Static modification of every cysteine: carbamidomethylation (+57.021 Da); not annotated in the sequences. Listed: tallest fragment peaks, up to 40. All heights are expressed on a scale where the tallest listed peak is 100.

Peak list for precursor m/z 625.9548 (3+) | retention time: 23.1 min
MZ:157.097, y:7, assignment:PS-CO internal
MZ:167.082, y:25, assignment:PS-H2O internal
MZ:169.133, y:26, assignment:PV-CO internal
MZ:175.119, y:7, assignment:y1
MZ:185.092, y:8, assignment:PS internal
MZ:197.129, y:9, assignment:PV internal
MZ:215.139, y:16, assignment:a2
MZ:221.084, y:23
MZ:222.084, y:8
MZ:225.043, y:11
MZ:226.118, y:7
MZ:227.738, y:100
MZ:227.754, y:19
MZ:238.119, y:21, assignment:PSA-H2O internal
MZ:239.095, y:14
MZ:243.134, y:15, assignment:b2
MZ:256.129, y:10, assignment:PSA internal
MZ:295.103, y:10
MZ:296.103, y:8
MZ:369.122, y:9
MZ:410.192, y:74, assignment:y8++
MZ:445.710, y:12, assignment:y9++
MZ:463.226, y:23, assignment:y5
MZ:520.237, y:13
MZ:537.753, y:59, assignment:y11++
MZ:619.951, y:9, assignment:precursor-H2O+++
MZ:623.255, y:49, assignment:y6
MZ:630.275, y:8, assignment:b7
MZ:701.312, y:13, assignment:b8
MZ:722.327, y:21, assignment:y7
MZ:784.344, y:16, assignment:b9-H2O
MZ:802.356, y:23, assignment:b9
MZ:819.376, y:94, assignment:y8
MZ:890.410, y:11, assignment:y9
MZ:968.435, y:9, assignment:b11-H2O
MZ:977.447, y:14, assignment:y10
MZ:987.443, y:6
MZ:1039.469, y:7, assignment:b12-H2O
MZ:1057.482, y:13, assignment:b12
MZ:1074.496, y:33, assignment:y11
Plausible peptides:
#1 IEGSN[Deamidated]GAATPSAPVCGSGSR, 90%
PTMs: deamidation on N5; Calculated monoisotopic mass: 1874.8429 Da; Mass error: -0.2 ppm; Intensity explained: 73%; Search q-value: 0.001; Measured neutral mass: 1874.843 Da; Stretches of unproven order: I1-E2, G3-A7, G16-S19

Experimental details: Enzymatic digestion was performed using trypsin. Precursors were fragmented using HCD.